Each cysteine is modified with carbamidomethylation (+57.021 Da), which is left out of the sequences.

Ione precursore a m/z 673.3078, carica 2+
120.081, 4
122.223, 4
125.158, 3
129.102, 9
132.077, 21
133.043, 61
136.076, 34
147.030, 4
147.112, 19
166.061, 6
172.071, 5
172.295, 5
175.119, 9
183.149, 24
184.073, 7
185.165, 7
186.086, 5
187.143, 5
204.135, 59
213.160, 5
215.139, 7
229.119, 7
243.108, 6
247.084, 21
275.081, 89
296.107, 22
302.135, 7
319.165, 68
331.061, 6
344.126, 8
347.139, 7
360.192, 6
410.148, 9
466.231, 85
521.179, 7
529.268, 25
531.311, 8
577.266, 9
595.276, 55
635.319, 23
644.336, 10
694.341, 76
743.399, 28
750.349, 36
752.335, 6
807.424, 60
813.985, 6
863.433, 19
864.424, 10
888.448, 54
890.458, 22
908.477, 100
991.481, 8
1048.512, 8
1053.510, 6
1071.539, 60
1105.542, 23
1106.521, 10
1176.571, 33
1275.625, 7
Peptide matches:
1. GGCYTLVEFN(+0.98)GK - very strong
PTMs: deamidation on N10
Chemical formula: C59H88N14O20S
Monoisotopic mass: 1344.6020 Da
Error: -0.7 ppm
Explained intensity: 65%
Measured neutral mass: 1344.601 Da
Ion assignments: 908.48 y8 | 275.08 b3 | 466.23 y4 | 694.34 y6 | 319.17 y3 | 133.04 immonium C(cam) | 1071.54 y9 | 807.42 y7 | 204.14 y2 | 595.28 y5 | 136.08 immonium Y | 890.46 y8-18 | 247.08 a3 | 147.11 y1 | 129.10 y1-18 | 577.27 y5-18 | 521.18 b5-18 | 185.17 internal LV-28 | 229.12 internal VE | 215.14 internal TL | 302.14 y3-17 | 187.14 internal TL-28 | 213.16 internal LV | 120.08 immonium F

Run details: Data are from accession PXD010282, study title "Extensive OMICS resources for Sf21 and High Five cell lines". The study's record names Spodoptera frugiperda and Trichoplusia ni. Recorded for this sample: strain: High Five; material: cells; extract: tryptic peptides, high pH reversed-phase prefractionated; method: MaxQuant Andromeda peak list, HCD FTMS. Enzyme used for proteolysis: trypsin. Where isotope peaks gave a fragment's charge, it was converted to its singly charged m/z.